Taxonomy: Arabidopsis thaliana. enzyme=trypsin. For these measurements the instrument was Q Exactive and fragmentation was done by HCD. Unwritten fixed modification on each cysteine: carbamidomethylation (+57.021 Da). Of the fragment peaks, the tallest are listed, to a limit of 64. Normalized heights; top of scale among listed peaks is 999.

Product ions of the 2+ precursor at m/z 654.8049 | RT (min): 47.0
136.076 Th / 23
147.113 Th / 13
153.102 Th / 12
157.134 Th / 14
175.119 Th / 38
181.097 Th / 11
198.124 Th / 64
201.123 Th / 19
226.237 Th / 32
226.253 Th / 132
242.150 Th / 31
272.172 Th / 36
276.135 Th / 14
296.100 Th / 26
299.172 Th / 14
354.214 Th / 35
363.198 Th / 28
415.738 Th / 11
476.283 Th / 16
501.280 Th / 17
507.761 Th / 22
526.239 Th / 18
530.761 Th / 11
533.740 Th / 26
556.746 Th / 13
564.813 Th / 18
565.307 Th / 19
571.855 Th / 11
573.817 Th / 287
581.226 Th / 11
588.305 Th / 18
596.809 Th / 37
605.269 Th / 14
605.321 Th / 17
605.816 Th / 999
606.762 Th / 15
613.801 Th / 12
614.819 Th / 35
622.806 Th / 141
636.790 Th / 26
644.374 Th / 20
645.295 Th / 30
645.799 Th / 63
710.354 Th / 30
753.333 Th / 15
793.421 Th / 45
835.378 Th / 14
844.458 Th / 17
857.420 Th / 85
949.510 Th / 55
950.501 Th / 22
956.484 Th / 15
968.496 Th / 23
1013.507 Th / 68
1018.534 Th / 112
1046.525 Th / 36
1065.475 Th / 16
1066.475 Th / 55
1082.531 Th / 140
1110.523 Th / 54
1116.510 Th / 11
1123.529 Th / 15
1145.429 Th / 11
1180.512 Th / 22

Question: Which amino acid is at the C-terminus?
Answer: It is arginine (R).

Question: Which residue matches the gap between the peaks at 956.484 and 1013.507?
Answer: The spacing of 57.023 matches glycine (G), whose residue mass is 57.021.

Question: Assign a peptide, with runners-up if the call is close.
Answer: KS(ph)GVFSM(ox)ISTR
How sure: 99%
Alternatives: -

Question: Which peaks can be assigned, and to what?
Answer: 175.119 [y1]; 363.198 [y3]; 476.283 [y4]; 710.354 [y6]; 857.420 [y7]; 956.484 [y8]; 1013.507 [y9]; 1180.512 [y10]; 296.100 [b2]; 793.421 [y7-CH4SO]; 949.510 [y9-CH4SO]; 1082.531 [y10-H3PO4]; 1116.510 [y10-CH4SO]; 198.124 [b2-H3PO4]; 354.214 [b4-H3PO4]; 501.280 [b5-H3PO4]; 605.816 [parent-H3PO4^2+]; 622.806 [parent-CH4SO^2+]; 645.799 [parent-H2O^2+]; 201.123 [IS internal]

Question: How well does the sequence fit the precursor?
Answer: Since the calculated m/z is 654.8045, the error works out to +0.6 ppm.